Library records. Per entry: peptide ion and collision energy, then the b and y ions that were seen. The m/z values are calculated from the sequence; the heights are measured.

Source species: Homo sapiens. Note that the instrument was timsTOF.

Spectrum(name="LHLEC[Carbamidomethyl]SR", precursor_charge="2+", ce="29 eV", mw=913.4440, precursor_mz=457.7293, x=[664.31, 422.18, 551.22, 251.15, 493.28, 801.37, 364.23], rel=[999, 367, 310, 265, 222, 213, 165], annotation=["y5", "y3", "y4", "b2", "b4", "y6", "b3"])

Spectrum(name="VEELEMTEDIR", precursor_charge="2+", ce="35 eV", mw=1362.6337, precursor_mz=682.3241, x=[358.16, 764.36, 1135.53, 893.40, 633.32, 532.27, 1006.49], rel=[999, 873, 838, 746, 678, 666, 609], annotation=["b3", "y6", "y9", "y7", "y5", "y4", "y8"])

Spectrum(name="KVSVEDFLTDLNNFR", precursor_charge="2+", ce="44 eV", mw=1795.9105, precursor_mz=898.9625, x=[315.20, 805.41, 1134.57, 992.52, 778.38, 879.43, 1254.61, 663.36, 1139.58, 550.27, 1475.74, 1247.65, 658.34], rel=[999, 895, 791, 532, 519, 493, 493, 454, 454, 337, 234, 143, 117], annotation=["b3", "b7", "b10", "y8", "y6", "y7", "y10", "y5", "y9", "y4", "b13", "b11", "b6"])

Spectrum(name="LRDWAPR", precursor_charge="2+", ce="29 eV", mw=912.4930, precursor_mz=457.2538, x=[644.32, 571.30, 529.29, 385.22, 739.39, 343.21, 800.42, 642.34], rel=[999, 621, 614, 607, 459, 358, 263, 209], annotation=["y5", "b4", "y4", "b3", "b6", "y3", "y6", "b5"])

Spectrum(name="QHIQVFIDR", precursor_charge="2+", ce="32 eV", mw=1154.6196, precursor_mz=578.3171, x=[890.51, 777.43, 507.27, 550.30, 403.23, 649.37, 606.34], rel=[999, 708, 379, 308, 283, 258, 37], annotation=["y7", "y6", "b4", "y4", "y3", "y5", "b5"])

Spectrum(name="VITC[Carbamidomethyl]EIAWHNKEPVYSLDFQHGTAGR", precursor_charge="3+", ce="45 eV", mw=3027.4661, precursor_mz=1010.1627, x=[494.73, 716.36, 603.28, 774.38, 1157.06, 1284.62, 1547.76, 598.31, 726.36, 973.48, 1408.66, 1188.58, 474.24], rel=[999, 490, 479, 461, 449, 419, 341, 311, 299, 287, 227, 120, 54], annotation=["y9^2+", "b6", "b5", "y14^2+", "y20^2+", "b21^2+", "y14", "y6", "y7", "b8", "y24^2+", "y11", "b4"])